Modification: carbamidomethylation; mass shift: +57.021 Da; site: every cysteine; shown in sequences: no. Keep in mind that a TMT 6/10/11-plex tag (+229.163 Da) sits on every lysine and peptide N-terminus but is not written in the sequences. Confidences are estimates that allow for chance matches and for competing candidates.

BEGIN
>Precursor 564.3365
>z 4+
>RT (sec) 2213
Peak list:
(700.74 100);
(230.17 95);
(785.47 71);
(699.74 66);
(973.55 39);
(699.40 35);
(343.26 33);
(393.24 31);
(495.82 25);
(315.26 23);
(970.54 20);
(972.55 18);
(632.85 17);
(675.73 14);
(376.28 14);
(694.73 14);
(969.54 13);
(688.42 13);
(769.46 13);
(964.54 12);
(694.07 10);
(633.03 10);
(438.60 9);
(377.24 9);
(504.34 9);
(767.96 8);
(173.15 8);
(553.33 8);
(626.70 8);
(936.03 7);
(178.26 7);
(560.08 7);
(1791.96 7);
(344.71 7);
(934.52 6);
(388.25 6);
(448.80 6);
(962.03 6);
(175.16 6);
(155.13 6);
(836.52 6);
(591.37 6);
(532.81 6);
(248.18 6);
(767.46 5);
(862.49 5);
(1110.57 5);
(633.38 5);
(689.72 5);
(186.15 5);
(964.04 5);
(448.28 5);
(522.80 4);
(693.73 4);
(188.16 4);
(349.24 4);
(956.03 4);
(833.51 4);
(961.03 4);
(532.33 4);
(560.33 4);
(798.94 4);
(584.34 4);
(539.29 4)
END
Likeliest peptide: FADTQKDKEQK [0.90]
Modified residues: only the fixed ones; Calculated mass: 2253.3140 Da; Bonds covered: 7 of 10; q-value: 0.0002; Precursor neutral mass: 2253.317 Da
Identified fragments: 230.17 = intact tag, 349.24 = a1+, 376.28 = y1+, 377.24 = b1+, 448.28 = b2+, 495.82 = y4++, 504.34 = y2+, 553.33 = y5++, 560.08 = p-NH3++++, 560.33 = p-NH3++++ isotope, 584.34 = b9+++, 626.70 = y10+++, 632.85 = b7++, 633.38 = y3+

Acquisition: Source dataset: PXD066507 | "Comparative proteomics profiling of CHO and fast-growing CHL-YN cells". Sample: Cricetulus griseus. Proteolysis was carried out with trypsin. MS2 spectra: HCD, acquired on Orbitrap Fusion Lumos.